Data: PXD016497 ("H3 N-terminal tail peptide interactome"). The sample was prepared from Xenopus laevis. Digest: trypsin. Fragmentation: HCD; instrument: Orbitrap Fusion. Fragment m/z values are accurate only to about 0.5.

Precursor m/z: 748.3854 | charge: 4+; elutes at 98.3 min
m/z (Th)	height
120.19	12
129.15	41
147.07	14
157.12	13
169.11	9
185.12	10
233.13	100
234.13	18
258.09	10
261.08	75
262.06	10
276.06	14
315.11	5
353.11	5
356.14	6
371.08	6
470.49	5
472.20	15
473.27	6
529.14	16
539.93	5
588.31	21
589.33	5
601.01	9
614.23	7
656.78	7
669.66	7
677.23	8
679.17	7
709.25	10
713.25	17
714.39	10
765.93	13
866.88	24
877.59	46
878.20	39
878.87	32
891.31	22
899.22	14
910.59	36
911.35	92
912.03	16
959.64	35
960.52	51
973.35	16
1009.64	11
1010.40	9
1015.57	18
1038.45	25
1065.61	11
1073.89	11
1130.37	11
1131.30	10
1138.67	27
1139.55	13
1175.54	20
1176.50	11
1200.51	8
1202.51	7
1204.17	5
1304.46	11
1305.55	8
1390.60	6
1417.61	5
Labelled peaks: [(147.07, "y1+"), (276.06, "y2+"), (472.20, "y4+"), (529.14, "y5+"), (891.31, "y8+"), (1038.45, "y9+"), (1175.54, "y10+"), (588.31, "y10++"), (1304.46, "y11+"), (1417.61, "y12+"), (709.25, "y12++"), (765.93, "y13++"), (866.88, "y15++"), (1009.64, "y18++"), (1073.89, "y19++"), (1138.67, "y20++"), (1202.51, "y21++"), (877.59, "y24+++"), (261.08, "b2+"), (973.35, "b9+"), (129.15, "y1-H2O+"), (258.09, "y2-H2O+"), (233.13, "a2+"), (959.64, "y17++ or y26+++"), (473.27, "y4+ isotope"), (1176.50, "y10+ isotope"), (1305.55, "y11+ isotope")]
Sequence: LFVGGLKEEVGESDLLEHFSQFGPVEK [99%]
Monoisotopic mass: 2989.5073 Da
Intensity explained: 53%
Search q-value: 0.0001
Observed mass: 2989.512 Da
Order not shown by the fragments: L1-F2, G4-L6, V10-E12, S13-D14, S20-F22, P24-V25